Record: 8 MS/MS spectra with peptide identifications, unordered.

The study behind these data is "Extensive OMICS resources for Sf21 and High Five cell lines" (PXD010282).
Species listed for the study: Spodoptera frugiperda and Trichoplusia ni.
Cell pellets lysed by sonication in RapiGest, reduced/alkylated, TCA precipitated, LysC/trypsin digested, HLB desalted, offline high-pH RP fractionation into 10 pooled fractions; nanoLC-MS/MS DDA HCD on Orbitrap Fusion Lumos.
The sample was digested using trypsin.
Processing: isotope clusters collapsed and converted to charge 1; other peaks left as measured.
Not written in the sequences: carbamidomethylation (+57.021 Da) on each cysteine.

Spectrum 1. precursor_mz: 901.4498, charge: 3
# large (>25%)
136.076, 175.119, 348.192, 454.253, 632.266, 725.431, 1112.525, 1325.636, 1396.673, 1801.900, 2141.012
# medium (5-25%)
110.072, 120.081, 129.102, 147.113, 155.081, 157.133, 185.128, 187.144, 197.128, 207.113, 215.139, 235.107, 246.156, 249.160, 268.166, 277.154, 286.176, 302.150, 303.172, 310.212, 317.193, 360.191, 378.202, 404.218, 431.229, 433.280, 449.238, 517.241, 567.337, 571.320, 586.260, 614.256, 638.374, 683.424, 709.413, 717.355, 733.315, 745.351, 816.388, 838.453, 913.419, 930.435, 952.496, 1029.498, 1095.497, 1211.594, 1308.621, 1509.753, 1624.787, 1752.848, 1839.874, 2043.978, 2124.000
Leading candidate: LAYLTPGFSGADIANVCNEAALHAAR (0.90) / LAYTLPGFSGADIANVCNEAALHAAR (0.05)
These differ by one swap of neighbours.
Marked peaks for the leading candidate:
175.119 → y1
246.156 → y2
317.193 → y3
454.253 → y4
567.337 → y5
638.374 → y6
709.413 → y7
838.453 → y8
952.496 → y9
1112.525 → y10
1211.594 → y11
1325.636 → y12
1396.673 → y13
1509.753 → y14
1624.787 → y15
1752.848 → y17
1839.874 → y18
2043.978 → y20
2141.012 → y21
185.128 → b2
348.192 → b3
1095.497 → y10-NH3
1308.621 → y12-NH3
2124.000 → y21-NH3
157.133 → a2
155.081 → internal PG
187.144 → internal LT-CO
197.128 → internal LT-H2O
207.113 → internal AY-CO
215.139 → internal LT
235.107 → internal AY
249.160 → internal YL-CO
277.154 → internal YL
302.150 → internal PGF
360.191 → internal YLT-H2O
378.202 → internal YLT
449.238 → internal AYLT
517.241 → internal PGFSGA
110.072 → imm. H
120.081 → imm. F
136.076 → imm. Y

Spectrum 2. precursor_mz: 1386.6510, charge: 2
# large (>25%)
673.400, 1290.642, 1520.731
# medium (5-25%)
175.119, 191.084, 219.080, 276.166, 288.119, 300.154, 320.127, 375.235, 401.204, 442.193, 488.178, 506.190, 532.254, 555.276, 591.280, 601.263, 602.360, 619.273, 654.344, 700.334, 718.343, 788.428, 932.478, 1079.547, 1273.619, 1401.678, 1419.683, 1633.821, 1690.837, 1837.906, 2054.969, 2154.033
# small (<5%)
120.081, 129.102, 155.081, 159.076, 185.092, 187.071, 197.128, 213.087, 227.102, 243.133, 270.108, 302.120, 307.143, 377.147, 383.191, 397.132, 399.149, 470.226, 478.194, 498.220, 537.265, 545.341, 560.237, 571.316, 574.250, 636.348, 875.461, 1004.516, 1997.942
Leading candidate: M[Oxidation]ATGELVGCFGLTEPNFGSDAGGLVTR (0.99)
Marked peaks:
175.119 → y1
276.166 → y2
375.235 → y3
545.341 → y5
602.360 → y6
673.400 → y7
788.428 → y8
875.461 → y9
932.478 → y10
1079.547 → y11
1290.642 → y13
1419.683 → y14
1520.731 → y15
1633.821 → y16
1690.837 → y17
1837.906 → y18
1997.942 → y19
2054.969 → y20
2154.033 → y21
219.080 → b2
320.127 → b3
377.147 → b4
506.190 → b5
619.273 → b6
718.343 → b7
1273.619 → y13-NH3
1401.678 → y14-H2O
155.081 → b2-CH4SO
302.120 → b3-H2O
442.193 → b5-CH4SO
488.178 → b5-H2O
555.276 → b6-CH4SO
601.263 → b6-H2O
654.344 → b7-CH4SO
700.334 → b7-H2O
191.084 → a2
478.194 → a5
591.280 → a6
159.076 → internal TG
187.071 → internal GE
227.102 → internal EP
243.133 → internal EL
270.108 → internal TGE-H2O
288.119 → internal TGE
300.154 → internal GEL
401.204 → internal TGEL
120.081 → imm. F

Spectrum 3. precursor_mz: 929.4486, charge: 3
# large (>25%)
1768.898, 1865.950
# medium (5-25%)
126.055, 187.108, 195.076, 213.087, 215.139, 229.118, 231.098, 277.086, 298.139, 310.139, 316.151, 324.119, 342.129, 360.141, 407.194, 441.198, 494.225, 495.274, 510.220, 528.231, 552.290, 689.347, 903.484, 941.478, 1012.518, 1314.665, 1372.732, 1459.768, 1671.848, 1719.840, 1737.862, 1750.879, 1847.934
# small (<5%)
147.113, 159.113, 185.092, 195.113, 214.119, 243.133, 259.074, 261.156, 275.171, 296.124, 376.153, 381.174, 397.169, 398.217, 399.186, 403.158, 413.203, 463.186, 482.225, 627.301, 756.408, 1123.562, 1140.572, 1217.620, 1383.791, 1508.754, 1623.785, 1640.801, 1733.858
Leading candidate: ETEVSVEM[Oxidation]PPPDSPTGTITLHGPHNK (0.99)
Marked peaks:
147.113 → y1
261.156 → y2
398.217 → y3
552.290 → y5
689.347 → y6
903.484 → y8
1372.732 → y13
1459.768 → y14
1671.848 → y16
1768.898 → y17
1865.950 → y18
231.098 → b2
360.141 → b3
1750.879 → y17-H2O
1847.934 → y18-H2O
213.087 → b2-H2O
342.129 → b3-H2O
441.198 → b4-H2O
528.231 → b5-H2O
627.301 → b6-H2O
159.113 → internal VS-CO
185.092 → internal SP
187.108 → internal VS
195.113 → internal PP
215.139 → internal TI
229.118 → internal EV
259.074 → internal EM[Oxidation]-H2O
277.086 → internal EM[Oxidation]
298.139 → internal EVS-H2O
310.139 → internal PPD
316.151 → internal EVS
376.153 → internal VEM[Oxidation]
407.194 → internal PPPD
463.186 → internal SVEM[Oxidation]
494.225 → internal PPPDS

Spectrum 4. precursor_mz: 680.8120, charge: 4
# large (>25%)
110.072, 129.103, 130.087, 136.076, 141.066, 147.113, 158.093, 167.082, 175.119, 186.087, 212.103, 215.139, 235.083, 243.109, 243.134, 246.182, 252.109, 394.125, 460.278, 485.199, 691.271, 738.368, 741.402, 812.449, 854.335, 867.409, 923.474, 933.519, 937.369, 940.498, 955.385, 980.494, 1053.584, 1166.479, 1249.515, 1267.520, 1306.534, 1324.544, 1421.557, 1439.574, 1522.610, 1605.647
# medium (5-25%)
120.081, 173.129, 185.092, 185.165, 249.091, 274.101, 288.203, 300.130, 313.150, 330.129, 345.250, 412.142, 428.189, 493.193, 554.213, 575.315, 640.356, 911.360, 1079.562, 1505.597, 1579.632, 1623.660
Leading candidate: NHCAAHYTPNTGDTTVLEYDDVVK (0.99)
Marked peaks:
147.113 → y1
246.182 → y2
345.250 → y3
173.129 → y3++
460.278 → y4
738.368 → y6
867.409 → y7
980.494 → y8
1079.562 → y9
252.109 → b2
412.142 → b3
554.213 → b5
691.271 → b6
854.335 → b7
955.385 → b8
1166.479 → b10
1267.520 → b11
1324.544 → b12
1439.574 → b13
129.103 → y1-H2O
130.087 → y1-NH3
235.083 → b2-NH3
394.125 → b3-H2O
937.369 → b8-H2O
1249.515 → b11-H2O
1306.534 → b12-H2O
1421.557 → b13-H2O
1522.610 → b14-H2O
1623.660 → b15-H2O
212.103 → internal PN
215.139 → internal LE-CO
243.134 → internal LE
274.101 → internal TGD
313.150 → internal TPN
330.129 → internal DDV
485.199 → internal PNTGD
493.193 → internal YDDV
110.072 → imm. H
136.076 → imm. Y

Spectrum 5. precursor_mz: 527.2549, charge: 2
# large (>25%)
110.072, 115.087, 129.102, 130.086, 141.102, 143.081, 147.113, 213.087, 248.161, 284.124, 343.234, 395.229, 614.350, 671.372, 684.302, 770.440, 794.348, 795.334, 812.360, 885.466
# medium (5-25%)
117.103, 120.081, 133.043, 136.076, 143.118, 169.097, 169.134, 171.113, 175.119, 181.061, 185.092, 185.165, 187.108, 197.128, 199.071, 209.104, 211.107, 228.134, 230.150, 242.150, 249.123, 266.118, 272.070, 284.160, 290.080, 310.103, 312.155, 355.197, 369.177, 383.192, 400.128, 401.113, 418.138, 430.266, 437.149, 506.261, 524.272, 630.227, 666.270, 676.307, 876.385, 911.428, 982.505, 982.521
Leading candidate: AAVQCEFTK (0.99)
Marked peaks:
147.113 → y1
248.161 → y2
395.229 → y3
524.272 → y4
684.302 → y5
812.360 → y6
911.428 → y7
143.081 → b2
242.150 → b3
129.102 → y1-H2O
130.086 → y1-NH3
230.150 → y2-H2O
506.261 → y4-H2O
794.348 → y6-H2O
795.334 → y6-NH3
115.087 → a2
400.128 → internal QCE-H2O
418.138 → internal QCE
437.149 → internal CEF
120.081 → imm. F
133.043 → imm. C(cam)

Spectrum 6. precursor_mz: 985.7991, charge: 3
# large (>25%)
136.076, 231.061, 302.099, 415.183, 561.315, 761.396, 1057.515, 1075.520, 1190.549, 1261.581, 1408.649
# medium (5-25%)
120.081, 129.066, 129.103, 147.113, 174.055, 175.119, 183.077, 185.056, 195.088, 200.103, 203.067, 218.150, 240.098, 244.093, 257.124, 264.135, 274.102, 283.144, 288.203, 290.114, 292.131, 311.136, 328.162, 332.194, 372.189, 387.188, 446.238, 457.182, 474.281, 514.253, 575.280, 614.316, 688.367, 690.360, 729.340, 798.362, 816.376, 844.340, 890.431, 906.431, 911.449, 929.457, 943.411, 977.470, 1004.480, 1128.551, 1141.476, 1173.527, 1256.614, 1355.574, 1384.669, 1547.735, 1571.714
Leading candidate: KQDLEDSLQAQQYFADANEAESWIR (0.99)
Marked peaks:
175.119 → y1
288.203 → y2
474.281 → y3
561.315 → y4
690.360 → y5
761.396 → y6
890.431 → y7
1004.480 → y8
1075.520 → y9
1190.549 → y10
1261.581 → y11
1408.649 → y12
1571.714 → y13
372.189 → b3
614.316 → b5
729.340 → b6
816.376 → b7
929.457 → b8
1057.515 → b9
1128.551 → b10
1256.614 → b11
1384.669 → b12
1547.735 → b13
1173.527 → y10-NH3
120.081 → b2-H2O++
798.362 → b7-H2O
911.449 → b8-H2O
185.056 → internal DS-H2O
200.103 → internal QA
203.067 → internal DS
244.093 → internal QD
257.124 → internal QQ
264.135 → internal QY-CO
283.144 → internal YF-CO
292.131 → internal QY
311.136 → internal YF
328.162 → internal QAQ
136.076 → imm. Y

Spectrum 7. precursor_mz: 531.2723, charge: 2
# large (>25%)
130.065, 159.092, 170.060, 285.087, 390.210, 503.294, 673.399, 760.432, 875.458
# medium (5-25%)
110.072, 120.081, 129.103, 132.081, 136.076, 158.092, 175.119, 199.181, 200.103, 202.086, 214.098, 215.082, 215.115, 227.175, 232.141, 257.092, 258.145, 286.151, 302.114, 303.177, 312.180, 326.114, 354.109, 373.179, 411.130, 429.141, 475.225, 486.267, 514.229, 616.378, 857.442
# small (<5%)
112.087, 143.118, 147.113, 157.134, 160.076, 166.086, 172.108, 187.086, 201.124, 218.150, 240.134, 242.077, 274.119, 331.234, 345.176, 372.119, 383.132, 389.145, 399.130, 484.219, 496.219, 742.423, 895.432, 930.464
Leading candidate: WDSGIISAGR (0.99)
Marked peaks:
175.119 → y1
232.141 → y2
303.177 → y3
390.210 → y4
503.294 → y5
616.378 → y6
673.399 → y7
760.432 → y8
875.458 → y9
302.114 → b2
389.145 → b3
158.092 → y1-NH3
215.115 → y2-NH3
286.151 → y3-NH3
486.267 → y5-NH3
742.423 → y8-H2O
857.442 → y9-H2O
274.119 → a2
199.181 → internal II-CO
201.124 → internal IS
227.175 → internal II
240.134 → internal SGI-H2O
258.145 → internal SGI
112.087 → imm. R-NH3
159.092 → imm. W

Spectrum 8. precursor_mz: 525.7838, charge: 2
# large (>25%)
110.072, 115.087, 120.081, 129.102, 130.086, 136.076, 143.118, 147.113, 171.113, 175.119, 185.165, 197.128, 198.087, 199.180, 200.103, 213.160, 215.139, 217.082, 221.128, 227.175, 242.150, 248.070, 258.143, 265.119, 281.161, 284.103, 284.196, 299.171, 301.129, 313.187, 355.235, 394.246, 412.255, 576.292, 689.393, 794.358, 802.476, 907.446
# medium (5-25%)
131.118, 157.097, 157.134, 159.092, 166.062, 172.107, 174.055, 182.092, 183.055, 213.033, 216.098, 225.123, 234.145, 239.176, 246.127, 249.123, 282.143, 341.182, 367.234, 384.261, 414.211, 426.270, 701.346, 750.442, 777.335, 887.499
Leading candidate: YHLFTLEK (0.95)
Marked peaks:
147.113 → y1
750.442 → y6
887.499 → y7
301.129 → b2
414.211 → b3
129.102 → y1-H2O
130.086 → y1-NH3
258.143 → y2-H2O
110.072 → imm. H
120.081 → imm. F
136.076 → imm. Y